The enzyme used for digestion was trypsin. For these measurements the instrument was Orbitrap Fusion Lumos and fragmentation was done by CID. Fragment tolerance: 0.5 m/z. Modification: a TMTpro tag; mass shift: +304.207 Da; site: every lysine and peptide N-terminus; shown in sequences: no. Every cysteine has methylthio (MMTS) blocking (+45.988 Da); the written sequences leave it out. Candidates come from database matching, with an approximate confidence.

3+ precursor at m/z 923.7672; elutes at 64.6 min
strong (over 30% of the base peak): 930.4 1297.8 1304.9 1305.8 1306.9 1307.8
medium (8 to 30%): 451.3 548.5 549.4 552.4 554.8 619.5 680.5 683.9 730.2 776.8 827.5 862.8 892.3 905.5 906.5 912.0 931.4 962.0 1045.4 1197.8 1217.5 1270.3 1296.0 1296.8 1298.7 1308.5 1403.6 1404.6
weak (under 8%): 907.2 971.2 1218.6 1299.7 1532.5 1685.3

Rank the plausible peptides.
1) AGNEKEEGETADTVGCCSLR, 99%

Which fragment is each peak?
- 554.8: b5 2+
- 619.5: b6 2+
- 683.9: b7 2+
- 730.2: y6
- 776.8: b9 2+
- 827.5: b10 2+
- 862.8: b11 2+
- 930.4: y8
- 931.4: y8 isotope
- 962.0: b13-H2O 2+
- 971.2: b13 2+
- 1045.4: y9
- 1197.8: y19 2+
- 1217.5: y11
- 1218.6: y11 isotope
- 1297.8: b19 2+
- 1403.6: y13
- 1404.6: y13 isotope
- 1532.5: y14

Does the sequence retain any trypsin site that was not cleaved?
The sequence shows 1: after K5.

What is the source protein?
DNA topoisomerase 1 (TOP1, P11387), residues 489 to 508.

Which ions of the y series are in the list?
y6, y8, y9, y11, y13, y14 and y19.

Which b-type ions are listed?
b5, b6, b7, b9, b10, b11, b13 and b19.